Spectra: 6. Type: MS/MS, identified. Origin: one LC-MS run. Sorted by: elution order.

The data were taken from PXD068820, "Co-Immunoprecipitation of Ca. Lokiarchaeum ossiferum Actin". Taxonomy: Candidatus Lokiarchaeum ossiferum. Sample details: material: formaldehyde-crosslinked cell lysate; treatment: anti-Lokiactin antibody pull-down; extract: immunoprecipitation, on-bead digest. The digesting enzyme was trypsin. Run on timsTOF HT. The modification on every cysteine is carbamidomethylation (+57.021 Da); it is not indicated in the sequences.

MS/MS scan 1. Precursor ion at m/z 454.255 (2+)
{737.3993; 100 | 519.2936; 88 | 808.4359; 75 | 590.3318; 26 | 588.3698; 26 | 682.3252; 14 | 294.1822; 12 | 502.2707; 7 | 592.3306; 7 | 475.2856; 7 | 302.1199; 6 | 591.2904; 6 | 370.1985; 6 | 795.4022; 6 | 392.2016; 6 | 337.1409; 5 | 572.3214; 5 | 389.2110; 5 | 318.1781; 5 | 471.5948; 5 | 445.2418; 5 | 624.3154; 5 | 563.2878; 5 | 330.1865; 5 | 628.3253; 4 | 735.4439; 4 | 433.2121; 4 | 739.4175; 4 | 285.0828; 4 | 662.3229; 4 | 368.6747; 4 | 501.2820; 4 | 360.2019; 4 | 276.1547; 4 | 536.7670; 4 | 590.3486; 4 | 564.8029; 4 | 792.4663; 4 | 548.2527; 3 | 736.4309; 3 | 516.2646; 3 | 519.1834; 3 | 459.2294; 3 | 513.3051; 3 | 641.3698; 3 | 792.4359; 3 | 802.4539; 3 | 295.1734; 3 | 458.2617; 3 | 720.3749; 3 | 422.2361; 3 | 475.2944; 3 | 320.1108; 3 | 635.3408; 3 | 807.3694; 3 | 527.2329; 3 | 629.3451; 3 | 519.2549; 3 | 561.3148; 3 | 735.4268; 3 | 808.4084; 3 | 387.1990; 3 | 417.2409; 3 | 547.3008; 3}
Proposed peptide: VAFAPQFK
Certainty: 0.99
Modified residues: none; Bonds covered: 6 of 7; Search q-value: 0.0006; Taxon: Candidatus Lokiarchaeum; Order not shown by the fragments: F7-K8
Annotation:
{737.3993; 100 y6 | 519.2936; 88 y4 | 808.4359; 75 y7 | 590.3318; 26 y5 | 588.3698; 26 ? | 682.3252; 14 ? | 294.1822; 12 y2 | 502.2707; 7 y4-NH3 | 592.3306; 7 ? | 475.2856; 7 ? | 302.1199; 6 ? | 591.2904; 6 ? | 370.1985; 6 ? | 795.4022; 6 ? | 392.2016; 6 ? | 337.1409; 5 ? | 572.3214; 5 ? | 389.2110; 5 ? | 318.1781; 5 b3 | 471.5948; 5 ? | 445.2418; 5 ? | 624.3154; 5 ? | 563.2878; 5 ? | 330.1865; 5 ? | 628.3253; 4 ? | 735.4439; 4 ? | 433.2121; 4 ? | 739.4175; 4 ? | 285.0828; 4 ? | 662.3229; 4 ? | 368.6747; 4 ? | 501.2820; 4 y4-H2O | 360.2019; 4 ? | 276.1547; 4 ? | 536.7670; 4 ? | 590.3486; 4 ? | 564.8029; 4 ? | 792.4663; 4 ? | 548.2527; 3 ? | 736.4309; 3 ? | 516.2646; 3 ? | 519.1834; 3 ? | 459.2294; 3 ? | 513.3051; 3 ? | 641.3698; 3 ? | 792.4359; 3 ? | 802.4539; 3 ? | 295.1734; 3 ? | 458.2617; 3 ? | 720.3749; 3 y6-NH3 | 422.2361; 3 y3 | 475.2944; 3 ? | 320.1108; 3 ? | 635.3408; 3 ? | 807.3694; 3 ? | 527.2329; 3 ? | 629.3451; 3 ? | 519.2549; 3 ? | 561.3148; 3 ? | 735.4268; 3 ? | 808.4084; 3 ? | 387.1990; 3 ? | 417.2409; 3 ? | 547.3008; 3 ?}
Likely also present: NGFIQSLK/2 at m/z 453.76, with y4 = 475.2856; y5 = 588.3698; y6 = 735.4439; y7 = 792.4663

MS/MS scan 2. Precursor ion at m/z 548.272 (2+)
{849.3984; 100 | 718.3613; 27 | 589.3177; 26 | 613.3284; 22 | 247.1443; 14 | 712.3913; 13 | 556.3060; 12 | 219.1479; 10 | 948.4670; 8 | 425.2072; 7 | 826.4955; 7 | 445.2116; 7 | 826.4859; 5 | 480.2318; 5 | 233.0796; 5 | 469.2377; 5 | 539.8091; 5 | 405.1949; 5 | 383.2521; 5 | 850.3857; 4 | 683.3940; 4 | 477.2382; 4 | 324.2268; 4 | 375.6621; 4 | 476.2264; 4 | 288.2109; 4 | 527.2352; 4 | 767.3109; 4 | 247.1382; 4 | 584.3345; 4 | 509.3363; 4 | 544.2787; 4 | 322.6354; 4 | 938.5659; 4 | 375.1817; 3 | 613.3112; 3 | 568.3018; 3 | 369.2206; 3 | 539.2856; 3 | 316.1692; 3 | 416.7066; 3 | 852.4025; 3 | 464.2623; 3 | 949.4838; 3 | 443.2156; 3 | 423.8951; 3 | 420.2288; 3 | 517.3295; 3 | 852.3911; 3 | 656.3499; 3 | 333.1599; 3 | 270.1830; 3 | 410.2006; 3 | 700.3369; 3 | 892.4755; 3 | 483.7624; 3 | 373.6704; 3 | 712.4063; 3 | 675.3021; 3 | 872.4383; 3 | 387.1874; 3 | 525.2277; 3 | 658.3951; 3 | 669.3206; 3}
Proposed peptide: FVMELAEEK
Certainty: 0.99
Modified residues: none; Bonds covered: 6 of 8; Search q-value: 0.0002; Taxon: Candidatus Lokiarchaeum; Order not shown by the fragments: E7-K9
Annotation:
{849.3984; 100 y7 | 718.3613; 27 y6 | 589.3177; 26 y5 | 613.3284; 22 ? | 247.1443; 14 b2 | 712.3913; 13 ? | 556.3060; 12 ? | 219.1479; 10 a2 | 948.4670; 8 y8 | 425.2072; 7 y7++ | 826.4955; 7 ? | 445.2116; 7 int(MELA) | 826.4859; 5 ? | 480.2318; 5 ? | 233.0796; 5 ? | 469.2377; 5 ? | 539.8091; 5 ? | 405.1949; 5 y3 | 383.2521; 5 ? | 850.3857; 4 ? | 683.3940; 4 ? | 477.2382; 4 ? | 324.2268; 4 ? | 375.6621; 4 ? | 476.2264; 4 y4 | 288.2109; 4 ? | 527.2352; 4 ? | 767.3109; 4 ? | 247.1382; 4 ? | 584.3345; 4 ? | 509.3363; 4 ? | 544.2787; 4 ? | 322.6354; 4 ? | 938.5659; 4 ? | 375.1817; 3 ? | 613.3112; 3 ? | 568.3018; 3 ? | 369.2206; 3 ? | 539.2856; 3 ? | 316.1692; 3 ? | 416.7066; 3 ? | 852.4025; 3 ? | 464.2623; 3 ? | 949.4838; 3 ? | 443.2156; 3 int(ELAE) | 423.8951; 3 ? | 420.2288; 3 ? | 517.3295; 3 ? | 852.3911; 3 ? | 656.3499; 3 ? | 333.1599; 3 ? | 270.1830; 3 ? | 410.2006; 3 ? | 700.3369; 3 ? | 892.4755; 3 ? | 483.7624; 3 ? | 373.6704; 3 ? | 712.4063; 3 ? | 675.3021; 3 ? | 872.4383; 3 ? | 387.1874; 3 y3-H2O | 525.2277; 3 ? | 658.3951; 3 ? | 669.3206; 3 ?}

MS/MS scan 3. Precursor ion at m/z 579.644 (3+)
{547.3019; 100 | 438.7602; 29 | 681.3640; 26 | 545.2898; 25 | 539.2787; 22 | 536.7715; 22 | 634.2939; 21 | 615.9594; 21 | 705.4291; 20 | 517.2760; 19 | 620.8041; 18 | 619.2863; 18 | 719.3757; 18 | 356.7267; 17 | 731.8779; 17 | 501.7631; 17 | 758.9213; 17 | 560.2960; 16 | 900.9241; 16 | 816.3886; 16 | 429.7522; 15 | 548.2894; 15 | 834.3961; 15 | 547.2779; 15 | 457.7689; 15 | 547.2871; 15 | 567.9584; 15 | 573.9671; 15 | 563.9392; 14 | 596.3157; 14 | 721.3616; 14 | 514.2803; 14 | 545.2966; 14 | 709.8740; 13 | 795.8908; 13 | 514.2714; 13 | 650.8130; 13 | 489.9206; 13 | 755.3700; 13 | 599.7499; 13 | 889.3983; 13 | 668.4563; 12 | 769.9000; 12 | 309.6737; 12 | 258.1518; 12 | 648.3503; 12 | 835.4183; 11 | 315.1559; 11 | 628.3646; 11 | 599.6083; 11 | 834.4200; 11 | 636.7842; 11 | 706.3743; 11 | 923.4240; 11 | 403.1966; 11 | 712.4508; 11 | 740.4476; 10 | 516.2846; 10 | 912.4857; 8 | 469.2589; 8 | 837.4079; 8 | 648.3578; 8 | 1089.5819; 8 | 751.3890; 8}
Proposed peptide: KFTHILYDATPFQR
Certainty: 0.90
Modified residues: none; Bonds covered: 6 of 13; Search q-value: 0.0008; Taxon: Candidatus Lokiarchaeum; Order not shown by the fragments: K1-H4, P11-R14
Annotation:
{547.3019; 100 y4 | 438.7602; 29 ? | 681.3640; 26 ? | 545.2898; 25 b9++ | 539.2787; 22 ? | 536.7715; 22 b9-NH3++ | 634.2939; 21 ? | 615.9594; 21 ? | 705.4291; 20 ? | 517.2760; 19 ? | 620.8041; 18 ? | 619.2863; 18 ? | 719.3757; 18 y6 | 356.7267; 17 ? | 731.8779; 17 ? | 501.7631; 17 ? | 758.9213; 17 ? | 560.2960; 16 ? | 900.9241; 16 ? | 816.3886; 16 ? | 429.7522; 15 ? | 548.2894; 15 ? | 834.3961; 15 ? | 547.2779; 15 y9-NH3++ | 457.7689; 15 ? | 547.2871; 15 ? | 567.9584; 15 ? | 573.9671; 15 parent-NH3+++ | 563.9392; 14 ? | 596.3157; 14 ? | 721.3616; 14 ? | 514.2803; 14 b4 | 545.2966; 14 ? | 709.8740; 13 ? | 795.8908; 13 ? | 514.2714; 13 ? | 650.8130; 13 ? | 489.9206; 13 ? | 755.3700; 13 ? | 599.7499; 13 ? | 889.3983; 13 ? | 668.4563; 12 ? | 769.9000; 12 ? | 309.6737; 12 ? | 258.1518; 12 ? | 648.3503; 12 y5 | 835.4183; 11 y7 iso1 | 315.1559; 11 ? | 628.3646; 11 ? | 599.6083; 11 ? | 834.4200; 11 y7 | 636.7842; 11 ? | 706.3743; 11 ? | 923.4240; 11 ? | 403.1966; 11 ? | 712.4508; 11 a6 | 740.4476; 10 b6 | 516.2846; 10 ? | 912.4857; 8 ? | 469.2589; 8 ? | 837.4079; 8 ? | 648.3578; 8 ? | 1089.5819; 8 b9 | 751.3890; 8 ?}

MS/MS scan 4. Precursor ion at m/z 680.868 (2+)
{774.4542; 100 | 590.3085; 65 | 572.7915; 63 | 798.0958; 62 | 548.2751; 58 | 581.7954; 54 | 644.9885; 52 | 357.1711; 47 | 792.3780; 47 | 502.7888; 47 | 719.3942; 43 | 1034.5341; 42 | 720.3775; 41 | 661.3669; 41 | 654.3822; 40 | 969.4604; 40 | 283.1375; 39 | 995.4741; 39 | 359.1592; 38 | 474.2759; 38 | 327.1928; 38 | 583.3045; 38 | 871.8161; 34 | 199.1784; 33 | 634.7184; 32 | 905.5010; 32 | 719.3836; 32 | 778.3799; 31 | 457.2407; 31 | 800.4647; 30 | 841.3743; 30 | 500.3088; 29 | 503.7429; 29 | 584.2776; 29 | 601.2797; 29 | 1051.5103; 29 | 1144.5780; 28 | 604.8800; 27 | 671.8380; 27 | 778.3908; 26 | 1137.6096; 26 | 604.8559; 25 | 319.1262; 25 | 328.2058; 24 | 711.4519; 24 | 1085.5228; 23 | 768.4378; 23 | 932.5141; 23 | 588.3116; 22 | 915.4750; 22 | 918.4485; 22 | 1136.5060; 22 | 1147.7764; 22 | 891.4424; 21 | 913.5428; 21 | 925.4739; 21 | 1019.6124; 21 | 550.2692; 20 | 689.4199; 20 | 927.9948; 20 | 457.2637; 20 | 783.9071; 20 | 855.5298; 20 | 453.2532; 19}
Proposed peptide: VVQEMILGMGGVK
Certainty: 0.90
Modified residues: none; Bonds covered: 5 of 12; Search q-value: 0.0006; Taxon: Candidatus Lokiarchaeum; Order not shown by the fragments: L7-K13
Annotation:
{774.4542; 100 y8 | 590.3085; 65 ? | 572.7915; 63 y11-H2O++ | 798.0958; 62 ? | 548.2751; 58 ? | 581.7954; 54 y11++ | 644.9885; 52 ? | 357.1711; 47 ? | 792.3780; 47 ? | 502.7888; 47 ? | 719.3942; 43 ? | 1034.5341; 42 y10 | 720.3775; 41 ? | 661.3669; 41 y7 | 654.3822; 40 ? | 969.4604; 40 ? | 283.1375; 39 ? | 995.4741; 39 ? | 359.1592; 38 ? | 474.2759; 38 ? | 327.1928; 38 ? | 583.3045; 38 ? | 871.8161; 34 ? | 199.1784; 33 ? | 634.7184; 32 ? | 905.5010; 32 y9 | 719.3836; 32 ? | 778.3799; 31 ? | 457.2407; 31 ? | 800.4647; 30 ? | 841.3743; 30 ? | 500.3088; 29 ? | 503.7429; 29 ? | 584.2776; 29 ? | 601.2797; 29 ? | 1051.5103; 29 ? | 1144.5780; 28 y11-H2O | 604.8800; 27 ? | 671.8380; 27 ? | 778.3908; 26 ? | 1137.6096; 26 ? | 604.8559; 25 ? | 319.1262; 25 ? | 328.2058; 24 ? | 711.4519; 24 ? | 1085.5228; 23 ? | 768.4378; 23 ? | 932.5141; 23 ? | 588.3116; 22 ? | 915.4750; 22 ? | 918.4485; 22 ? | 1136.5060; 22 ? | 1147.7764; 22 ? | 891.4424; 21 ? | 913.5428; 21 ? | 925.4739; 21 ? | 1019.6124; 21 ? | 550.2692; 20 ? | 689.4199; 20 ? | 927.9948; 20 ? | 457.2637; 20 ? | 783.9071; 20 ? | 855.5298; 20 ? | 453.2532; 19 y9++}

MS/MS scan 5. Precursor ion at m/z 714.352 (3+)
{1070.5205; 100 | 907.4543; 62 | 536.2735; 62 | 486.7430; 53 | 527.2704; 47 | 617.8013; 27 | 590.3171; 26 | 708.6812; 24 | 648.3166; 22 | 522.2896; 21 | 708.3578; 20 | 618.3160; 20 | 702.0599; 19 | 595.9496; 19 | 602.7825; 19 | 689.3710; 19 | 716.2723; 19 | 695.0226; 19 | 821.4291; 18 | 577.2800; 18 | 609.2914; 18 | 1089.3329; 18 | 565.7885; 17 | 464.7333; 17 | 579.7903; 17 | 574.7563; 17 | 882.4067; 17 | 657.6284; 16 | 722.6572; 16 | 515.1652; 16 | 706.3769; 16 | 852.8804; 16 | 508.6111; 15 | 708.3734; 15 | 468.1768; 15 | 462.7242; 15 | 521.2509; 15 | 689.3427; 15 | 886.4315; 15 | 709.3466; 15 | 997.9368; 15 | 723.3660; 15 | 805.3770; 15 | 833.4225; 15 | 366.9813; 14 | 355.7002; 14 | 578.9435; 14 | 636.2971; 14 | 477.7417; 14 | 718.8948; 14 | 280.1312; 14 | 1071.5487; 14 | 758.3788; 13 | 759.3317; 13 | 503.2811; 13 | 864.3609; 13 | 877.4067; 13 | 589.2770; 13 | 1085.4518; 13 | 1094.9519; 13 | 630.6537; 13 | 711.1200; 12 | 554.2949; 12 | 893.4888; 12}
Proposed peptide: KREDVEQSVYSMVSDALGK
Certainty: 0.90
Modified residues: none; Bonds covered: 7 of 18; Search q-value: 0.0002; Taxon: Candidatus Lokiarchaeum; Order not shown by the fragments: K1-S8, S11-M12, A16-K19
Annotation:
{1070.5205; 100 y10 | 907.4543; 62 y9 | 536.2735; 62 b9++ | 486.7430; 53 b8++ | 527.2704; 47 b9-H2O++ | 617.8013; 27 b10++ | 590.3171; 26 y6 | 708.6812; 24 parent-NH3+++ | 648.3166; 22 ? | 522.2896; 21 ? | 708.3578; 20 parent-H2O+++ | 618.3160; 20 ? | 702.0599; 19 ? | 595.9496; 19 ? | 602.7825; 19 ? | 689.3710; 19 y7 | 716.2723; 19 ? | 695.0226; 19 ? | 821.4291; 18 ? | 577.2800; 18 ? | 609.2914; 18 b10-NH3++ | 1089.3329; 18 ? | 565.7885; 17 ? | 464.7333; 17 ? | 579.7903; 17 ? | 574.7563; 17 ? | 882.4067; 17 ? | 657.6284; 16 ? | 722.6572; 16 ? | 515.1652; 16 ? | 706.3769; 16 ? | 852.8804; 16 ? | 508.6111; 15 ? | 708.3734; 15 ? | 468.1768; 15 ? | 462.7242; 15 ? | 521.2509; 15 ? | 689.3427; 15 ? | 886.4315; 15 ? | 709.3466; 15 ? | 997.9368; 15 ? | 723.3660; 15 ? | 805.3770; 15 ? | 833.4225; 15 ? | 366.9813; 14 ? | 355.7002; 14 ? | 578.9435; 14 ? | 636.2971; 14 ? | 477.7417; 14 b8-H2O++ | 718.8948; 14 ? | 280.1312; 14 ? | 1071.5487; 14 b9 | 758.3788; 13 ? | 759.3317; 13 ? | 503.2811; 13 y5 | 864.3609; 13 ? | 877.4067; 13 b15++ | 589.2770; 13 ? | 1085.4518; 13 ? | 1094.9519; 13 ? | 630.6537; 13 ? | 711.1200; 12 ? | 554.2949; 12 ? | 893.4888; 12 ?}

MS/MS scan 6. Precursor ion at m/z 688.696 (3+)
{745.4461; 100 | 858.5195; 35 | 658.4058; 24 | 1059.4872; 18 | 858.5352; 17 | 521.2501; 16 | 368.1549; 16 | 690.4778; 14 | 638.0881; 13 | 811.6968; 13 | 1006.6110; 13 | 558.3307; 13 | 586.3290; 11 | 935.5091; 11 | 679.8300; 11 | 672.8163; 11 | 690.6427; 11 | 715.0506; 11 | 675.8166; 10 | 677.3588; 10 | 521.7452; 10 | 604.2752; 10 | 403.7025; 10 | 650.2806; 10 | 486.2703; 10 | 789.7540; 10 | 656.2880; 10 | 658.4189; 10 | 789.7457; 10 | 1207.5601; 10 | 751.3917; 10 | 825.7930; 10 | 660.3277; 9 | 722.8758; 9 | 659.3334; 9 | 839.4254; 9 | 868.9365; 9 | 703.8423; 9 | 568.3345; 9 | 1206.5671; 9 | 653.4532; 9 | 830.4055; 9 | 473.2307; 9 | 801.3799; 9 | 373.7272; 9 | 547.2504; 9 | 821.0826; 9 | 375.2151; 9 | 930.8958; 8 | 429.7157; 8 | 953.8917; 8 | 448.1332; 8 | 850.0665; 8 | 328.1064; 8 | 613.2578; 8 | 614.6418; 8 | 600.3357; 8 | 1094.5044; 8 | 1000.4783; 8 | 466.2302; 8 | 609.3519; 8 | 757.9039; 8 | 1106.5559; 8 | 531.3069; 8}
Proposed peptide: KEGASLDETQFISGLILDK
Certainty: 0.90
Modified residues: none; Bonds covered: 8 of 18; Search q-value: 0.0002; Taxon: Candidatus Lokiarchaeum; Order not shown by the fragments: K1-S5, D7-E8, G14-K19
Annotation:
{745.4461; 100 y7 | 858.5195; 35 ? | 658.4058; 24 ? | 1059.4872; 18 b10 | 858.5352; 17 y8 | 521.2501; 16 b10-H2O++ | 368.1549; 16 ? | 690.4778; 14 ? | 638.0881; 13 ? | 811.6968; 13 ? | 1006.6110; 13 ? | 558.3307; 13 y10-H2O++ | 586.3290; 11 b6 | 935.5091; 11 ? | 679.8300; 11 ? | 672.8163; 11 ? | 690.6427; 11 ? | 715.0506; 11 ? | 675.8166; 10 ? | 677.3588; 10 ? | 521.7452; 10 b10-NH3++ | 604.2752; 10 ? | 403.7025; 10 ? | 650.2806; 10 ? | 486.2703; 10 ? | 789.7540; 10 ? | 656.2880; 10 ? | 658.4189; 10 y6 | 789.7457; 10 ? | 1207.5601; 10 b11 iso1 | 751.3917; 10 ? | 825.7930; 10 ? | 660.3277; 9 b12++ | 722.8758; 9 ? | 659.3334; 9 ? | 839.4254; 9 ? | 868.9365; 9 ? | 703.8423; 9 b13++ | 568.3345; 9 ? | 1206.5671; 9 b11 | 653.4532; 9 ? | 830.4055; 9 b8 | 473.2307; 9 b5 | 801.3799; 9 ? | 373.7272; 9 ? | 547.2504; 9 ? | 821.0826; 9 ? | 375.2151; 9 ? | 930.8958; 8 ? | 429.7157; 8 ? | 953.8917; 8 ? | 448.1332; 8 ? | 850.0665; 8 ? | 328.1064; 8 ? | 613.2578; 8 ? | 614.6418; 8 ? | 600.3357; 8 ? | 1094.5044; 8 ? | 1000.4783; 8 ? | 466.2302; 8 b9++ | 609.3519; 8 y11-NH3++ | 757.9039; 8 ? | 1106.5559; 8 ? | 531.3069; 8 ?}